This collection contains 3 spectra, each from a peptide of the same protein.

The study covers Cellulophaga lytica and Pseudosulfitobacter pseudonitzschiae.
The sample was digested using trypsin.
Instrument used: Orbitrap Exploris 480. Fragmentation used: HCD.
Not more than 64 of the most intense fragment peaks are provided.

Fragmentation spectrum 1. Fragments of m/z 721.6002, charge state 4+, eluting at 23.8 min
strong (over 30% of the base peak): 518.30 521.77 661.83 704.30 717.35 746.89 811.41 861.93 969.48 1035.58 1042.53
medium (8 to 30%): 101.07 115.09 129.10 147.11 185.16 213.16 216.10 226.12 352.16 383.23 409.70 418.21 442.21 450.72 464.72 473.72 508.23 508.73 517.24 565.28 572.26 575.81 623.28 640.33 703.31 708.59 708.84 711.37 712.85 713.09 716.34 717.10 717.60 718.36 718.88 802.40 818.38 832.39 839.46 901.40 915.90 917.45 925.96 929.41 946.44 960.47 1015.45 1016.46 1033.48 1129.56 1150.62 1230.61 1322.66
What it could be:
  QSSRFDPQSQTEGLGDDPVKASSYGVK	0.99
Annotation: 746.89 [y15 2+], 861.93 [y17 2+], 704.30 [b6-NH3], 811.41 [y16 2+], 518.30 [y10 2+], 661.83 [y13 2+], 717.35 [parent-NH3 4+], 969.48 [y19 2+], 1035.58 [y10], 946.44 [b8], 352.16 [b6-H2O 2+], 717.60 [parent-NH3 4+ M+1], 717.10 [parent-H2O 4+], 711.37 [y7], 464.72 [b8-H2O 2+], 839.46 [y8], 101.07 [a1], 216.10 [b2], 129.10 [y1-H2O], 226.12 [PQ internal], 703.31 [b6-H2O], 473.72 [b8 2+], 917.45 [y18-NH3 2+], 575.81 [y11 2+], 802.40 [y16-H2O 2+], 818.38 [b7], 929.41 [b8-NH3], 508.23 [b9-H2O 2+], 147.11 [y1], 1033.48 [b9], 925.96 [y18 2+], 572.26 [b10-H2O 2+], 508.73 [b9-NH3 2+], 623.28 [b11-NH3 2+], 640.33 [y6], 1150.62 [y11], 409.70 [b7 2+], 1322.66 [y13], 960.47 [y19-H2O 2+], 915.90 [b17-H2O 2+], 442.21 [b4-NH3], 517.24 [b9 2+], 1015.45 [b9-H2O]

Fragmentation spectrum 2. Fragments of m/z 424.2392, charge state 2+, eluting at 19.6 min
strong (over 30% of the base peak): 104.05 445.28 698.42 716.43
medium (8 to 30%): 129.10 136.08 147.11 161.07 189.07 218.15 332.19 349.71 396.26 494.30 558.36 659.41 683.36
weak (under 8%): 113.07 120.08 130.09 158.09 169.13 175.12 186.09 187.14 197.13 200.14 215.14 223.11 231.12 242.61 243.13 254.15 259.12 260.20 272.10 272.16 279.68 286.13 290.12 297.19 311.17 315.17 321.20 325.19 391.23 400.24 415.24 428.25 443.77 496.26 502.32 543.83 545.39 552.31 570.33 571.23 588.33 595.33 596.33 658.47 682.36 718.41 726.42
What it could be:
  MGTLLNAK	0.99
Annotation: 716.43 [y7], 104.05 [immonium M], 445.28 [y4], 698.42 [y7-H2O], 659.41 [y6], 558.36 [y5], 332.19 [y3], 129.10 [y1-H2O], 189.07 [b2], 147.11 [y1], 349.71 [y7-H2O 2+], 161.07 [a2], 218.15 [y2], 683.36 [b7-H2O], 130.09 [y1-NH3], 290.12 [b3], 254.15 [GTL-H2O internal], 315.17 [y3-NH3], 415.24 [parent-H2O 2+], 215.14 [TL internal], 158.09 [NA-CO internal], 187.14 [TL-CO internal], 272.16 [GTL internal], 272.10 [b3-H2O], 197.13 [TL-H2O internal], 428.25 [y4-NH3], 200.14 [y2-H2O], 186.09 [NA internal], 321.20 [y6-H2O 2+], 279.68 [y5 2+]

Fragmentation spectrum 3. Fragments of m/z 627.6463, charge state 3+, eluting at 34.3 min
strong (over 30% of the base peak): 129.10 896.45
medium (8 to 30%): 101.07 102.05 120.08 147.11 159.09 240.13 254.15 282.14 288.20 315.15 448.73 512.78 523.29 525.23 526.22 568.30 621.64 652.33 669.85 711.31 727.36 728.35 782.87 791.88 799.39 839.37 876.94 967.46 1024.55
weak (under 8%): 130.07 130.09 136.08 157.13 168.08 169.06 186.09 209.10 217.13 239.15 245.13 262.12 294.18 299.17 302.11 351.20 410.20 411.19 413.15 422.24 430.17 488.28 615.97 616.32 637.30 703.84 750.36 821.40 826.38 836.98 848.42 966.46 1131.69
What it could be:
  QGIEDWQKPFETAGFK	0.99
Annotation: 896.45 [y8], 129.10 [y1-H2O], 621.64 [parent-H2O 3+], 727.36 [y12 2+], 448.73 [y8 2+], 525.23 [b5-H2O], 120.08 [immonium F], 791.88 [y13 2+], 1024.55 [y9], 159.09 [immonium W], 101.07 [a1], 839.37 [b7-H2O], 799.39 [y7], 526.22 [b5-NH3], 669.85 [y11 2+], 967.46 [b8-H2O], 523.29 [y5], 782.87 [y13-H2O 2+], 147.11 [y1], 652.33 [y6], 512.78 [y9 2+], 711.31 [b6-H2O], 282.14 [b3-NH3], 876.94 [y15 2+], 568.30 [y10-NH3 2+], 102.05 [immonium E], 315.15 [WQ internal], 186.09 [b2], 130.09 [y1-NH3], 351.20 [y3], 430.17 [DWQ internal], 169.06 [b2-NH3], 302.11 [DW internal], 410.20 [b4-H2O], 422.24 [y4], 168.08 [b2-H2O], 294.18 [y2], 299.17 [b3], 245.13 [PF internal], 217.13 [PF-CO internal], 411.19 [b4-NH3], 848.42 [y14 2+]

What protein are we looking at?
Zinc-dependent metalloprotease (Celly_1656, F0RAS4, Cellulophaga lytica).

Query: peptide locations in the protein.
QGIEDWQKPFETAGFK (330-345), QSSRFDPQSQTEGLGDDPVKASSYGVK (551-577), MGTLLNAK (752-759).

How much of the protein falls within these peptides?
51 of its 818 residues (6%).